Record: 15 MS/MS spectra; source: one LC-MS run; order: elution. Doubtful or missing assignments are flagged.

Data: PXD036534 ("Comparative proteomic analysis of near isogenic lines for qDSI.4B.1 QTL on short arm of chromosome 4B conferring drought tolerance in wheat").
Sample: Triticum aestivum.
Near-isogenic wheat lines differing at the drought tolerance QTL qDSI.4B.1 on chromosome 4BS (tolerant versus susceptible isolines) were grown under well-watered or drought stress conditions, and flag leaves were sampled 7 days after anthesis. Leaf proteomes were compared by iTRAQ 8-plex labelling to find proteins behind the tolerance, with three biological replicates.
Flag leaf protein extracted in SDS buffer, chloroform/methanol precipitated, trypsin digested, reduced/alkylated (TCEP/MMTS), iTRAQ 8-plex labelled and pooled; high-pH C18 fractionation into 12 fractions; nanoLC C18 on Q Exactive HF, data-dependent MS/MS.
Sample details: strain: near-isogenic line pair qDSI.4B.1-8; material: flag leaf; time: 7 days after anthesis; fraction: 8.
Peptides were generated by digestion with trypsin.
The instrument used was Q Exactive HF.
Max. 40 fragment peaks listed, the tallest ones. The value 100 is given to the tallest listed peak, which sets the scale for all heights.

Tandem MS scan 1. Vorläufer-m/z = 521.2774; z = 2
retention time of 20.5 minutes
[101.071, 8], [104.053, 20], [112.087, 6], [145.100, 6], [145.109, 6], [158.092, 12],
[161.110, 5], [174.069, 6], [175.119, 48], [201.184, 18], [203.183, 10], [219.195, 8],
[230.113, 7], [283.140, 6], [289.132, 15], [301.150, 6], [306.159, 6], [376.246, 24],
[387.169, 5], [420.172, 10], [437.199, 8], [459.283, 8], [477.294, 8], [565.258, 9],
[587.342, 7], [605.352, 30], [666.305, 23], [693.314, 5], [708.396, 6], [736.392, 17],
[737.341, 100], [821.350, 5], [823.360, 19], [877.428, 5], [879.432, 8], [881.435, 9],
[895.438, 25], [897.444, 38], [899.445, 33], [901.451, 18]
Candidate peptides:
1. [+304.2054]-AAGTMMR, tentative, 55%
Assigned peaks: 175.119 [y1], 306.159 [y2], 437.199 [y3], 666.305 [y6], 376.246 [b1], 605.352 [b4], 736.392 [b5], 158.092 [y1-NH3], 289.132 [y2-NH3], 420.172 [y3-NH3], 587.342 [b4-H2O], 708.396 [a5], 230.113 [internal AGT], 104.053 [immonium M], 112.087 [immonium R-NH3]

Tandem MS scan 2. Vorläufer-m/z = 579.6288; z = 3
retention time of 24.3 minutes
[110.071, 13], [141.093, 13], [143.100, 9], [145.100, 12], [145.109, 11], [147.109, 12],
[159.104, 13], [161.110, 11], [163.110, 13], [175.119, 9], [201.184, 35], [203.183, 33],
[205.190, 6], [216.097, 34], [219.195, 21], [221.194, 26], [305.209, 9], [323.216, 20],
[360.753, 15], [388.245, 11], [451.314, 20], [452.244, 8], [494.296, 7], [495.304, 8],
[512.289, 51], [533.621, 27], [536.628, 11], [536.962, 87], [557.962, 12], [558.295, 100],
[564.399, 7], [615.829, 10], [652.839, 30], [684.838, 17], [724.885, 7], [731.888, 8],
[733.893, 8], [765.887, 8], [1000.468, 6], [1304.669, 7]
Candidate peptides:
1. [+304.2054]-M[+15.9949]C[+45.9877]M[+15.9949]PGDRIK[+304.2054], fair, 75%
Assigned peaks: 451.314 [y1], 564.399 [y2], 360.753 [y3++], 495.304 [y6++], 452.244 [b1], 558.295 [prec-CH4SO+++], 305.209 [cleaved tag]

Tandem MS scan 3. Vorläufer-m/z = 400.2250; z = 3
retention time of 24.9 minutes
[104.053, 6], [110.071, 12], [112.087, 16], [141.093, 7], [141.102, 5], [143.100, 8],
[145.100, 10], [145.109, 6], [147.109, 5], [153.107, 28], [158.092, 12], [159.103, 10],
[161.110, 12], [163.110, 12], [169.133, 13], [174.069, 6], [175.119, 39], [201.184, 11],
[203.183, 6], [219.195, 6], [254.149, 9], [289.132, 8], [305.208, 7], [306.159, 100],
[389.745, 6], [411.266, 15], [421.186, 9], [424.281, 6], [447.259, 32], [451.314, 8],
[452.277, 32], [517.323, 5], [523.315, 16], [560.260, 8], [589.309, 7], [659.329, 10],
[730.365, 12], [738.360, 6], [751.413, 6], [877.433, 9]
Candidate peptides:
1. [+304.2054]-FAVRDMR, firm, 98%
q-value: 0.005
Assigned peaks: 175.119 [y1], 306.159 [y2], 421.186 [y3], 452.277 [b1], 523.315 [b2], 389.745 [b4++], 447.259 [b5++], 158.092 [y1-NH3], 289.132 [y2-NH3], 560.260 [y4-NH3], 659.329 [y5-NH3], 730.365 [y6-NH3], 424.281 [a1], 104.053 [immonium M], 112.087 [immonium R-NH3]

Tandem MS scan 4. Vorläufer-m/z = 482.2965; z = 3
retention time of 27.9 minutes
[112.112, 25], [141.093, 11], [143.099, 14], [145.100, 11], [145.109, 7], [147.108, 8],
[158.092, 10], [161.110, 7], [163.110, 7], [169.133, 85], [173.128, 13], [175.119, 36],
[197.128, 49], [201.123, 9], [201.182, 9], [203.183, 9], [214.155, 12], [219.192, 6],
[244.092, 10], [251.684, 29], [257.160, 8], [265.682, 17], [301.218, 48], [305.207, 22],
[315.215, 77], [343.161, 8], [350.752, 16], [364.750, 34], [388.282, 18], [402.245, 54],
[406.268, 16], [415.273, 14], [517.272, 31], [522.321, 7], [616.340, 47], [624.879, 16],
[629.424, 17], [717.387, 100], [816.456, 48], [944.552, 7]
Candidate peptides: unidentified

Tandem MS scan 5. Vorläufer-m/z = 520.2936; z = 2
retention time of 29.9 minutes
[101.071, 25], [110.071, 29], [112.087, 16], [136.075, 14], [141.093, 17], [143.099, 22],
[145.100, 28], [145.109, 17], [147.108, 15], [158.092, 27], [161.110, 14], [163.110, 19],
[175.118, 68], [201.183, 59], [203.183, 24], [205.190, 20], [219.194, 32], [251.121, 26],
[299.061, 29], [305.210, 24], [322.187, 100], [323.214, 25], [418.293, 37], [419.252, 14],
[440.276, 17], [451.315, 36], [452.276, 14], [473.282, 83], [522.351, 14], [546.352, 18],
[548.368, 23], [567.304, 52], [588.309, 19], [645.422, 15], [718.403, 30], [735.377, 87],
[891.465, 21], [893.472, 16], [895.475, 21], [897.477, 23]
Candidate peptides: no confident match

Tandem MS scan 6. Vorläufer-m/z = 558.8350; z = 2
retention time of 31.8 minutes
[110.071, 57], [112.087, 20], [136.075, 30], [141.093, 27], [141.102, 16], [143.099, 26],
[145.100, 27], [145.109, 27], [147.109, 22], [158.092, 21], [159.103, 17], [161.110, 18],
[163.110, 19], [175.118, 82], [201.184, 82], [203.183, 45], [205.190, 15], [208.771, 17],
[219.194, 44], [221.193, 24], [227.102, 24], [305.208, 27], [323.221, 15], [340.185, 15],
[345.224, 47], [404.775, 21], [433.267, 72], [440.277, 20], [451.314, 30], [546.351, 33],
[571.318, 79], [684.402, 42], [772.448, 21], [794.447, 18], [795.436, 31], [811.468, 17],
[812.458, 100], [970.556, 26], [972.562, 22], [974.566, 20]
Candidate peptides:
1. [+304.2054]-QLPEIGR, tentative, 55%
Assigned peaks: 175.118 [y1], 345.224 [y3], 571.318 [y5], 684.402 [y6], 433.267 [b1], 546.351 [b2], 772.448 [b4], 158.092 [y1-NH3], 340.185 [internal LPE], 112.087 [immonium R-NH3]

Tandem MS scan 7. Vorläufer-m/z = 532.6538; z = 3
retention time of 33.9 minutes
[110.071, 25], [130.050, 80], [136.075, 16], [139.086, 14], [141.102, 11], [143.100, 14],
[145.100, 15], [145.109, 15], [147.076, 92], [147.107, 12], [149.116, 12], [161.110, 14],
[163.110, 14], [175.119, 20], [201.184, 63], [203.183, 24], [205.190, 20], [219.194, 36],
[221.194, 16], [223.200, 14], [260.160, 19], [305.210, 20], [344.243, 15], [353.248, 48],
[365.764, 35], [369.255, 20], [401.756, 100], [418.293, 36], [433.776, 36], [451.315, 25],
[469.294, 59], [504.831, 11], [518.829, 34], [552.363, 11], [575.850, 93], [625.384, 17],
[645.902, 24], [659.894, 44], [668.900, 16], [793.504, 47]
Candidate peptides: no reliable match

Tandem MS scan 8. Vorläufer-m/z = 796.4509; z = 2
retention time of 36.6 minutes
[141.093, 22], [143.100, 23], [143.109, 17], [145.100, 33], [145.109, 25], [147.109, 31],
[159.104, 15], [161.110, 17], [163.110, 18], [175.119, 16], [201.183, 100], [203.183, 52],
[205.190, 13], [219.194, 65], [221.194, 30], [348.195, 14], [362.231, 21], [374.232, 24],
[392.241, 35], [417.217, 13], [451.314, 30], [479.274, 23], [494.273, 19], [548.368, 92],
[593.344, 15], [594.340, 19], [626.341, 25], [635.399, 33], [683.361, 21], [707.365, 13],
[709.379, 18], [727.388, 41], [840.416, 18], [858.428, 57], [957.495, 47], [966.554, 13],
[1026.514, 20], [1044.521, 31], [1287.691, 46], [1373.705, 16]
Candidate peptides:
1. [+304.2054]-SSFM[+15.9949]TLGPK[+304.2054], tentative, 60%
2. [+304.2054]-SSFTM[+15.9949]LGPK[+304.2054], speculative, 5%
The peaks leave doubt about the order of one residue pair.
Assigned peaks (best match): 451.314 [y1], 548.368 [y2], 966.554 [y6], 392.241 [b1], 479.274 [b2], 626.341 [b3], 1044.521 [b7], 709.379 [b4-CH4SO], 1026.514 [b7-H2O]

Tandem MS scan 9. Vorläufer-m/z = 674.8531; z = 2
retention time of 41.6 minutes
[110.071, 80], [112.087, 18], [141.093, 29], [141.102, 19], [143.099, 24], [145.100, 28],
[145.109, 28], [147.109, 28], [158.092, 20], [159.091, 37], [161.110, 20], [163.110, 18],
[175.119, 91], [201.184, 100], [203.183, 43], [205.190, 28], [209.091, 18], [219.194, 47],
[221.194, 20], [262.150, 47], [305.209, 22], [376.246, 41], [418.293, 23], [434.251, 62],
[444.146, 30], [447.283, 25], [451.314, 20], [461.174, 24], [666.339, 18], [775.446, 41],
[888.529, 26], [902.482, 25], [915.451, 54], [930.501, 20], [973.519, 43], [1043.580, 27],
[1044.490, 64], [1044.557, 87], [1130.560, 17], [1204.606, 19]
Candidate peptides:
1. [+304.2054]-ELEVIHC[+45.9877]R, good, 95%
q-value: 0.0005
Assigned peaks: 175.119 [y1], 461.174 [y3], 915.451 [y7], 434.251 [b1], 775.446 [b4], 888.529 [b5], 158.092 [y1-NH3], 444.146 [y3-NH3], 666.339 [prec-NH3++], 110.071 [immonium H], 112.087 [immonium R-NH3], 305.209 [cleaved tag]

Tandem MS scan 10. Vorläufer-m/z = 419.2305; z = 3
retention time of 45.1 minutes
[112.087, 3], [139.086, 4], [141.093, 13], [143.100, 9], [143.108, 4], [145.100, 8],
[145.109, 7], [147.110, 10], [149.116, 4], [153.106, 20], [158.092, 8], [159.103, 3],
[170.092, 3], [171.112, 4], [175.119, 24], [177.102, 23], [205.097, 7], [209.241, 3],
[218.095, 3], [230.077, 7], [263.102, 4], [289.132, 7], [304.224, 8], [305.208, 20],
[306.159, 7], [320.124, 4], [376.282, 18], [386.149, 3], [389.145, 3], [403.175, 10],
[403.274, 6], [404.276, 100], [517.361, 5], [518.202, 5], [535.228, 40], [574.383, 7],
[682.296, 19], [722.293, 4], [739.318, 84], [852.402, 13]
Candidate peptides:
1. [+304.2054]-VIGFDNMR, firm, 99%
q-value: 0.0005
Assigned peaks: 175.119 [y1], 306.159 [y2], 535.228 [y4], 682.296 [y5], 739.318 [y6], 852.402 [y7], 404.276 [b1], 517.361 [b2], 574.383 [b3], 158.092 [y1-NH3], 289.132 [y2-NH3], 403.175 [y3-NH3], 518.202 [y4-NH3], 722.293 [y6-NH3], 376.282 [a1], 171.112 [internal IG], 177.102 [internal GF-CO], 205.097 [internal GF], 230.077 [internal DN], 263.102 [internal FD], 320.124 [internal GFD], 112.087 [immonium R-NH3]

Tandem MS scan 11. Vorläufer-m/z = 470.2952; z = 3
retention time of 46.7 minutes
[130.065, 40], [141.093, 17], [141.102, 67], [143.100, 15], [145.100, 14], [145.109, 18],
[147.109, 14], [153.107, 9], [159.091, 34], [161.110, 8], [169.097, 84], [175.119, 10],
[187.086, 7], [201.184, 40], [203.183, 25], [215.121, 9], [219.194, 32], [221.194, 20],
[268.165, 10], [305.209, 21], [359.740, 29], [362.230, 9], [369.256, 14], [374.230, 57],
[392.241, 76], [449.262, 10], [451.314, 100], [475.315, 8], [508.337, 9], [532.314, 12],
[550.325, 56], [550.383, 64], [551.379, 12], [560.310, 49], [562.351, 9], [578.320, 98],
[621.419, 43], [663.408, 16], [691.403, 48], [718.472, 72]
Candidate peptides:
1. [+304.2054]-SWIPAVK[+304.2054], firm, 99%
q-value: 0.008
Protein match: Chlorophyll a-b binding protein, chloroplastic (LOC123189406, W5AY52)
Protein positions: 53-59
Assigned peaks: 451.314 [y1], 550.383 [y2], 621.419 [y3], 718.472 [y4], 359.740 [y4++], 392.241 [b1], 578.320 [b2], 691.403 [b3], 560.310 [b2-H2O], 550.325 [a2], 663.408 [a3], 141.102 [internal PA-CO], 169.097 [internal PA], 268.165 [internal PAV], 159.091 [immonium W], 305.209 [cleaved tag]

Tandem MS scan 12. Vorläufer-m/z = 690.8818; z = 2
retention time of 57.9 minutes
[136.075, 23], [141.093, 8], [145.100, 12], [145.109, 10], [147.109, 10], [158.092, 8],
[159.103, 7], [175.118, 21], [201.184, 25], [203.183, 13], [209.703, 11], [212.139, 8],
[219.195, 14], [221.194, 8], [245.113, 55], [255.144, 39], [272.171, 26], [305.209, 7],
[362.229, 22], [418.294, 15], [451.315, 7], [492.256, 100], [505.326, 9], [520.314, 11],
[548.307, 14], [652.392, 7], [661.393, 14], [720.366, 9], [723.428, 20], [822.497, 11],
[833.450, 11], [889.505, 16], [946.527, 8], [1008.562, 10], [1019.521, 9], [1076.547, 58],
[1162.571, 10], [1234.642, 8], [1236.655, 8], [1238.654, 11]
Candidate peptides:
1. [+304.2054]-GWLLDGYPR, firm, 99%
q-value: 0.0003
Assigned peaks: 175.118 [y1], 272.171 [y2], 492.256 [y4], 720.366 [y6], 833.450 [y7], 1019.521 [y8], 362.229 [b1], 548.307 [b2], 661.393 [b3], 889.505 [b5], 946.527 [b6], 158.092 [y1-NH3], 255.144 [y2-NH3], 520.314 [a2], 136.075 [immonium Y]

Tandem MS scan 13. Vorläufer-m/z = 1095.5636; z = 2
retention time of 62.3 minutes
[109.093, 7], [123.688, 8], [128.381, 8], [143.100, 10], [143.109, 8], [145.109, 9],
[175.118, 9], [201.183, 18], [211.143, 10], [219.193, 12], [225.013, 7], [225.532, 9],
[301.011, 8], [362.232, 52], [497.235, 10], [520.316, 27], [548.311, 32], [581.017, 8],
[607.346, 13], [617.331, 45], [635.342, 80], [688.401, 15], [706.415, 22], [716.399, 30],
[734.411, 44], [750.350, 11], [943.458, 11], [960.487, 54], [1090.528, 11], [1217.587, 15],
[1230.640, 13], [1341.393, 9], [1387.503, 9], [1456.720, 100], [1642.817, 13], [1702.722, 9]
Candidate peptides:
1. [+304.2054]-GWSVPAAGAEPLNTWSSR, good, 90%
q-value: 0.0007
Protein match: Early salt-stress induced 2-2 (Esi2, F1DPS1)
Protein positions: 32-49
Assigned peaks: 175.118 [y1], 750.350 [y6], 960.487 [y8], 1217.587 [y11], 1456.720 [y14], 1642.817 [y16], 362.232 [b1], 548.311 [b2], 635.342 [b3], 734.411 [b4], 1230.640 [b10], 943.458 [y8-NH3], 617.331 [b3-H2O], 716.399 [b4-H2O], 520.316 [a2], 607.346 [a3], 706.415 [a4], 211.143 [internal PL], 497.235 [internal PAAGAE]

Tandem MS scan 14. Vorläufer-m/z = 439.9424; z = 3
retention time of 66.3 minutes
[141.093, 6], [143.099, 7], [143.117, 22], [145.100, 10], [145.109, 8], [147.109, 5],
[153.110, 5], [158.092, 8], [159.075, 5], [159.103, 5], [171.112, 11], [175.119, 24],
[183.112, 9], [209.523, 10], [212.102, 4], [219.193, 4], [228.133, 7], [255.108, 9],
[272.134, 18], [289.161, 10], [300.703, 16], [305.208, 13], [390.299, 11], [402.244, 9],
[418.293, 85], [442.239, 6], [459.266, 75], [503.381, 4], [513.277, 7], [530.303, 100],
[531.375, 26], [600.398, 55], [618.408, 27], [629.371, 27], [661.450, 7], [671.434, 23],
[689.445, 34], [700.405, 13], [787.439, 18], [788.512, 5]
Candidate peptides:
1. [+304.2054]-LLSAVAGLNR, firm, 99%
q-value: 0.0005
Assigned peaks: 175.119 [y1], 289.161 [y2], 402.244 [y3], 459.266 [y4], 530.303 [y5], 629.371 [y6], 700.405 [y7], 787.439 [y8], 418.293 [b1], 531.375 [b2], 618.408 [b3], 689.445 [b4], 788.512 [b5], 158.092 [y1-NH3], 272.134 [y2-NH3], 442.239 [y4-NH3], 513.277 [y5-NH3], 600.398 [b3-H2O], 671.434 [b4-H2O], 390.299 [a1], 503.381 [a2], 661.450 [a4], 143.117 [internal AV-CO], 159.075 [internal SA], 171.112 [internal AV], 228.133 [internal LN]

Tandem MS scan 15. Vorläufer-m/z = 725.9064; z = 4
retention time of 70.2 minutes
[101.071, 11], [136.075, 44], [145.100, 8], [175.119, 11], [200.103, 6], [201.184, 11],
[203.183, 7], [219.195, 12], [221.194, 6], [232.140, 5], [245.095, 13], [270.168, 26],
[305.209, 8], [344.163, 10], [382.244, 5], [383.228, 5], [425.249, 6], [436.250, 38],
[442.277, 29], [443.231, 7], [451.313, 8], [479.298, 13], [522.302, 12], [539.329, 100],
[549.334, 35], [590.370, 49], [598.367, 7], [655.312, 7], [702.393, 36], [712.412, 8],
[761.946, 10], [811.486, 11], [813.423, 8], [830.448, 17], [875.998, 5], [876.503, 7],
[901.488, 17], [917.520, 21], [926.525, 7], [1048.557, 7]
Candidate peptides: unidentified
Some peaks fit a peptide that may have been co-isolated: [+304.2054]-MIPTK[+304.2054]PM[+15.9949]VVETFAQYPPLGR, charge 4, m/z 725.66; its peaks: 175.119 [y1], 232.140 [y2], 442.277 [y4], 539.329 [y5], 549.334 [b2], 702.393 [y6], 830.448 [y7], 901.488 [y8], 1048.557 [y9]